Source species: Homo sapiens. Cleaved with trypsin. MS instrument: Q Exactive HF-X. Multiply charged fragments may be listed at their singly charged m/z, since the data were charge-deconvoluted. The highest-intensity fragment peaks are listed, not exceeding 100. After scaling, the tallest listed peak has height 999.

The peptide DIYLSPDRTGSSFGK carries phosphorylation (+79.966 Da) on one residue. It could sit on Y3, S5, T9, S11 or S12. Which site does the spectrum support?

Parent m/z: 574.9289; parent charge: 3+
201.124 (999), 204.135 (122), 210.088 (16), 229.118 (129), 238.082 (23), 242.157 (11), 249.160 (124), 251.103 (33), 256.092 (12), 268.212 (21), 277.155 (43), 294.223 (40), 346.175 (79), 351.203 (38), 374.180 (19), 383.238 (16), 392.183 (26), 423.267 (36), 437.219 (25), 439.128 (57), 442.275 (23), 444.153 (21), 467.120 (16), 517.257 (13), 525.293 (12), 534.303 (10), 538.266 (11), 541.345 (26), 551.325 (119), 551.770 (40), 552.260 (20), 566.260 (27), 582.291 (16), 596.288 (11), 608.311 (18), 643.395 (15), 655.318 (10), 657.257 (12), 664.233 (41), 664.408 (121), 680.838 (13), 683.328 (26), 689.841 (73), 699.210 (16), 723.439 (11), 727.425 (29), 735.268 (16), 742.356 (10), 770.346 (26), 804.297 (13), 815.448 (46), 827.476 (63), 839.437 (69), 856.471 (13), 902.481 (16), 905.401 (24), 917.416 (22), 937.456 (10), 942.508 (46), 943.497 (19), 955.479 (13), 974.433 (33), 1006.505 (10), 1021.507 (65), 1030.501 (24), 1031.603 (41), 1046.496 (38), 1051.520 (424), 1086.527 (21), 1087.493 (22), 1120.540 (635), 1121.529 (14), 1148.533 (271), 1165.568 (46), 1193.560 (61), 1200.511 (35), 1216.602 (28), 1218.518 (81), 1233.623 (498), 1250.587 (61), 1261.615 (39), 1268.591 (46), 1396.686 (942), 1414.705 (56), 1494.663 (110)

Ion evidence (b3 at 392.183 and y11 at 1218.518) fits S5, not Y3. Checked against y8 at 839.437 and y10 at 1051.520: S5 fits, no fit for T9. S5 fits y6 at 582.291, y8 at 839.437 and y10 at 1051.520; the alternative, S11, fails to. The site is S5, and the peptide is written DIYLS(ph)PDRTGSSFGK.

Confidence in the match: confident, 98%
Fragment assignments: 201.12: a2, 204.14: y2, 229.12: b2, 249.16: IY-CO internal, 277.16: IY internal, 351.20: y3, 392.18: b3, 444.15: YLS(ph) internal, 517.26: y10-H2O^2+, 582.29: y6, 839.44: y8, 1051.52: y10, 1120.54: y11-H3PO4, 1200.51: y11-H2O, 1218.52: y11, 1233.62: y12-H3PO4, 1396.69: y13-H3PO4, 1494.66: y13